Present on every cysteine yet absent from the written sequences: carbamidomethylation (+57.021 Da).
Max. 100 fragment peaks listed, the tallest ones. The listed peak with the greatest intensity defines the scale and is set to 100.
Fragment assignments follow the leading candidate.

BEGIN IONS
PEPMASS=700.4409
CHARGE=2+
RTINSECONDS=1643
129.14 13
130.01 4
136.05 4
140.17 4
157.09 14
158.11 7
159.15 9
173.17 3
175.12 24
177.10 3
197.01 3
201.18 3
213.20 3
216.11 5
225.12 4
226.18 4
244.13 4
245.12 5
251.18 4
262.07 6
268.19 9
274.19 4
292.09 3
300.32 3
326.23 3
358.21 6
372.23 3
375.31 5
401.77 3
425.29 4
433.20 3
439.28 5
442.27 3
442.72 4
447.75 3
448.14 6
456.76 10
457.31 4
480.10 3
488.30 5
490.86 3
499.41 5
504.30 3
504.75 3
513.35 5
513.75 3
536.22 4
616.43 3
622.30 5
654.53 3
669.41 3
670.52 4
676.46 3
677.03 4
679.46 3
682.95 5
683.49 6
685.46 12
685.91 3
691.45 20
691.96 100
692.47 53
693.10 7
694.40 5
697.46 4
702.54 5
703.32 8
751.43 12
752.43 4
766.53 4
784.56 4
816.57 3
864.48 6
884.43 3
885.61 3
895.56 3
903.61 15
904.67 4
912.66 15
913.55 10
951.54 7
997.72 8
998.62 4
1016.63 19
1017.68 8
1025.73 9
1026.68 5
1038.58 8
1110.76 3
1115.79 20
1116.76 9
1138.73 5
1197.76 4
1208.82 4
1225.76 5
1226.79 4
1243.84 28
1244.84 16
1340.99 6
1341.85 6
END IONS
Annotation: 175.12 [y1 +R]; 375.31 [y3 +LS]; 488.30 [y4 +I]; 616.43 [y5 +Q]; 816.57 [y7 +LS]; 903.61 [y8 +S]; 1016.63 [y9 +L]; 1115.79 [y10 +V]; 1243.84 [y11 +K]; 697.46 [b6]; 784.56 [b7 +S]; 912.66 [b8 +Q]; 456.76 [b8^2+]; 1025.73 [b9 +I]; 1138.73 [b10 +L]; 157.09 [y1-18]; 685.46 [y6-18]; 885.61 [y8-18]; 268.19 [b2-17]; 679.46 [b6-18]; 766.53 [b7-18]; 895.56 [b8-17]; 1208.82 [b11-17]; 129.14 [a1]; 997.72 [a9]; 1110.76 [a10]; 691.45 [p-18^2+]; 904.67 [y8 13C]; 913.55 [b8 13C]; 1017.68 [y9 13C]; 1026.68 [b9 13C]; 1116.76 [y10 13C]; 1244.84 [y11 13C]
Proposed peptides: {"RKVLSLSQILSR": "very strong, 99%"}
Modified residues: none | Chemical formula: C61H114N20O17 | Monoisotopic mass: 1398.8671 Da | Precursor mass error: +0.1 ppm | Explained intensity: 41% | Backbone bonds with an ion: 11 of 11 | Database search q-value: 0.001 | Source protein: Small ribosomal subunit protein bS18c (rps18, O20032) | Protein positions: 23-34 | Taxon: Chlamydomonas reinhardtii | Observed mass: 1398.867 Da

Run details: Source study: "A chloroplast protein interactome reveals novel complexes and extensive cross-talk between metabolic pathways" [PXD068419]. Origin (species): Chlamydomonas reinhardtii. The sample: material: cells; genotype: expressing Venus-3xFLAG-tagged chloroplast protein; treatment: anti-FLAG affinity purification; medium: TP medium, air bubbling, 150 umol photons m-2 s-1 light; extract: FLAG pull-down eluate, in-gel tryptic digest. Peptides were generated by digestion with trypsin. MS/MS acquired on Orbitrap Fusion Lumos. Fragments were measured at unit resolution, so match them within 0.5 m/z.